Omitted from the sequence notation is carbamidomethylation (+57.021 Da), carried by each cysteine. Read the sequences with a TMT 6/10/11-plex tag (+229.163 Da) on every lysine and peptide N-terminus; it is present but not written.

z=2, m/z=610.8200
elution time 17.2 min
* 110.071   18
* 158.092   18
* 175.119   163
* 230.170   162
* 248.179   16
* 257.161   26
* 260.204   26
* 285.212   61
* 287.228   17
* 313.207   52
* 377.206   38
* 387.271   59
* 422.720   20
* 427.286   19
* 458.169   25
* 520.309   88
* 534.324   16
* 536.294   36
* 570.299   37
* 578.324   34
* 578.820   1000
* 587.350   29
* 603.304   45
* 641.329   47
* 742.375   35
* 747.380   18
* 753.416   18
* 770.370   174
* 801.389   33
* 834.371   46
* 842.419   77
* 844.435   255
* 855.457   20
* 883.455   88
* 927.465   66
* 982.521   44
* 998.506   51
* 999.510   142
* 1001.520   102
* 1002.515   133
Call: M[Oxidation]PCAELVR, probability 0.99
Formula: C48[13C]4H90N13[15N]O15S2; Precursor mass error: -0.1 ppm; Intensity explained: 66%; Protein match: Insulin-like growth factor-binding protein 2 (IGFBP2, P18065); Position in protein: 73-80; Observed mass: 1219.625 Da
Assigned peaks: {"y1+": 175.119, "y3+": 387.271, "y5+": 587.350, "y6+": 747.380, "y7+": 844.435, "y7++": 422.720, "b1+": 377.206, "b5+": 834.371, "y1-NH3+": 158.092, "y2-NH3+": 257.161, "b4-CH4SO+": 641.329, "b5-CH4SO+": 770.370, "b6-CH4SO+": 883.455, "b7-CH4SO+": 982.521, "precursor-CH4SO++": 578.820, "internal PCAE": 458.169, "tag ion": 230.170}

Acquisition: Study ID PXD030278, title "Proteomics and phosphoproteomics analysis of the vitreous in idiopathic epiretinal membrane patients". The sample comes from Homo sapiens. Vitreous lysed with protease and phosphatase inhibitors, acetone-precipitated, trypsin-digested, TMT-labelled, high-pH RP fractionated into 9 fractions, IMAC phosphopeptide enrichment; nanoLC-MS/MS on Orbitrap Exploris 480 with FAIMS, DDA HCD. The enzyme used for digestion was trypsin. Which instrument and fragmentation? Orbitrap Exploris 480 and HCD.